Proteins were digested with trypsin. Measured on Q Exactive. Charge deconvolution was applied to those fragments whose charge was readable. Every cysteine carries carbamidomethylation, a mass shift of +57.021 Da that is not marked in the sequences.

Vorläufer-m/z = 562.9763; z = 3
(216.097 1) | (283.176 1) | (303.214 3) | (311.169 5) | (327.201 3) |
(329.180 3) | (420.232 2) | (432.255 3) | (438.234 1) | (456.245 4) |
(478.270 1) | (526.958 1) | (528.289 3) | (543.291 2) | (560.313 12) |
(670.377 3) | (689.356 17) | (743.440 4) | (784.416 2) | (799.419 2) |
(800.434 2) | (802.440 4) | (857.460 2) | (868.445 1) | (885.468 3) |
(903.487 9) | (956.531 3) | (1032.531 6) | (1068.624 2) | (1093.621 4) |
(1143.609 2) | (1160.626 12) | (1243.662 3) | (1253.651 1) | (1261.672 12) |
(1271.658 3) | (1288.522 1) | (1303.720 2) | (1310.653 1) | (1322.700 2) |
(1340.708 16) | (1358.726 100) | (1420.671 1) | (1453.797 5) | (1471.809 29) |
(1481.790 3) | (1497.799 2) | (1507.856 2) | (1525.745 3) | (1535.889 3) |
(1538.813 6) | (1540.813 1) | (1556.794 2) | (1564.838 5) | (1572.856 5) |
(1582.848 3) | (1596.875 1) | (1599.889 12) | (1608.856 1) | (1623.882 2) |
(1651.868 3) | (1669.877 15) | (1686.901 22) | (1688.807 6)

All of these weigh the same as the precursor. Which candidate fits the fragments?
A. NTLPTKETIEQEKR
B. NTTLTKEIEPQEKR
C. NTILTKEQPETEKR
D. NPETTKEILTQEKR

NTLPTKETIEQEKR, choice A.

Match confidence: 99%
Fragment annotation:
- 216.097: b2
- 303.214: y2
- 311.169: b3-H2O
- 327.201: PTK internal
- 329.180: b3
- 432.255: y3
- 456.245: PTKE internal
- 543.291: y4-NH3
- 560.313: y4
- 670.377: PTKETI internal
- 689.356: y5
- 784.416: b7
- 802.440: y6
- 868.445: b8-NH3
- 885.468: b8
- 903.487: y7
- 1032.531: y8
- 1160.626: y9
- 1243.662: y10-H2O
- 1261.672: y10
- 1340.708: y11-H2O
- 1358.726: y11
- 1453.797: y12-H2O
- 1471.809: y12
- 1572.856: y13
- 1686.901: prec